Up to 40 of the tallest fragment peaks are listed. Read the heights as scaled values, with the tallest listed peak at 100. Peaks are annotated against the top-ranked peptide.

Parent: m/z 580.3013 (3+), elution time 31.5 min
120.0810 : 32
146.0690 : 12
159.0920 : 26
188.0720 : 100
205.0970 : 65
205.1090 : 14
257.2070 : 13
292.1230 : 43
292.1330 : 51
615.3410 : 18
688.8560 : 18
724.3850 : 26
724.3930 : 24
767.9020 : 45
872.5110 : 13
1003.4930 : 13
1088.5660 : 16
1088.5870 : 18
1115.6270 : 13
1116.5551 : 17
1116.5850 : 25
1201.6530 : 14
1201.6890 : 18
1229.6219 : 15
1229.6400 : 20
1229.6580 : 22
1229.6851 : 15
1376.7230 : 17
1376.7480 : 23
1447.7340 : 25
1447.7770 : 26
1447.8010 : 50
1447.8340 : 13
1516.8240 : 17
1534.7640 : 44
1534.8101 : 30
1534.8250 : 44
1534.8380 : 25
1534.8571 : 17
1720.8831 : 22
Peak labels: imm. F 120.08; imm. W 159.09; y1 205.10; y2 292.13; b11++ 615.34; b12++ 688.86; b13++ 724.39; b14++ 767.90; b9 1003.49; a10 1088.59; b10 1116.59; a11 1201.65; b11 1229.66; b12 1376.72; b13 1447.78; b14-H2O 1516.82; b14 1534.81
Top candidate: KDGFQPSRSIIFASW (90%)
Molecular formula: C81H119N21O22; Calculated mass: 1737.8839 Da; Explained intensity: 44%; From protein: Transferrin receptor protein 1 (TFRC, P02786); Position in protein: 439-453; Stretches of unproven order: K1-S9

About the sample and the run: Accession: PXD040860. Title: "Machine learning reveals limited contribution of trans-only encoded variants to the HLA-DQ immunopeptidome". The analysed material came from Homo sapiens. Recorded for this sample: run type: fraction series; strain: IHW09052; material: HLA-homozygous B lymphoblastoid cells; medium: RPMI with 15% fetal bovine serum and sodium pyruvate; extract: HLA-DQ-bound peptides (SPVL3 antibody affinity eluate); fraction: RP-HPLC fraction 25. Protease treatment was omitted before the peptides were measured. These spectra were measured on TripleTOF 5600.